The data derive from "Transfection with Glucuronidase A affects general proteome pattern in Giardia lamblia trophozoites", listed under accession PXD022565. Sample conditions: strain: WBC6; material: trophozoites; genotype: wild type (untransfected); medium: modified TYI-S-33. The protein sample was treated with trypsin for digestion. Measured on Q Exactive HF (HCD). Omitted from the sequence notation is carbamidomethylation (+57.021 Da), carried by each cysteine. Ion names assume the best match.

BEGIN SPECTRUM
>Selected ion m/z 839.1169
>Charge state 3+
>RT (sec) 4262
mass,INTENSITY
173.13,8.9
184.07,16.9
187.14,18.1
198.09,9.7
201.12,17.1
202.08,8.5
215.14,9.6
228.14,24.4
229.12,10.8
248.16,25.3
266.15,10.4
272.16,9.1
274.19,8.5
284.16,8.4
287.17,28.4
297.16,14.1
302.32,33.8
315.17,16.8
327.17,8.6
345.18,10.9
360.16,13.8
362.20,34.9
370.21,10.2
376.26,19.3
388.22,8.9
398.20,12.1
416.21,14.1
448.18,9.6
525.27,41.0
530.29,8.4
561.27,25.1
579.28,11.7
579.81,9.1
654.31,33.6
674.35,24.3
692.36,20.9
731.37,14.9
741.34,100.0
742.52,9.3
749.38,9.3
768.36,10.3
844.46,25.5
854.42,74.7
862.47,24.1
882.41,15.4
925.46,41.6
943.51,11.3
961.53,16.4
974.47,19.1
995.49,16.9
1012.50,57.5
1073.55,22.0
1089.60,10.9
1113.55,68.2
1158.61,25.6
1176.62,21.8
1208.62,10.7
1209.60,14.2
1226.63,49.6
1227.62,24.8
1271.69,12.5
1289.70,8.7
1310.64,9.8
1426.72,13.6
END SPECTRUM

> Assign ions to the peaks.
internal SI-CO at 173.13, b3-H2O at 184.07, internal LT-CO at 187.14, internal SI at 201.12, b3 at 202.08, internal LT at 215.14, internal VQ at 228.14, y2 at 248.16, internal GLT at 272.16, a4 at 287.17, b4-H2O at 297.16, b4 at 315.17, y3-NH3 at 345.18, y3 at 362.20, a5 at 388.22, b5-H2O at 398.20, b5 at 416.21, y4 at 525.27, b6-H2O at 561.27, b6 at 579.28, y5 at 654.31, b7-H2O at 674.35, b7 at 692.36, b8-H2O at 731.37, y6 at 741.34, b8 at 749.38, b9-H2O at 844.46, y7 at 854.42, b9 at 862.47, y8 at 925.46, b10-H2O at 943.51, b10 at 961.53, y9 at 1012.50, b11 at 1089.60, y10 at 1113.55, b12-H2O at 1158.61, b12 at 1176.62, y11-H2O at 1208.62, y11-NH3 at 1209.60, y11 at 1226.63, b13-H2O at 1271.69, b13 at 1289.70, y13 at 1426.72

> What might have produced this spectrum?
#1 GSGLTYLGIVQSILTSALSEYNTK	99%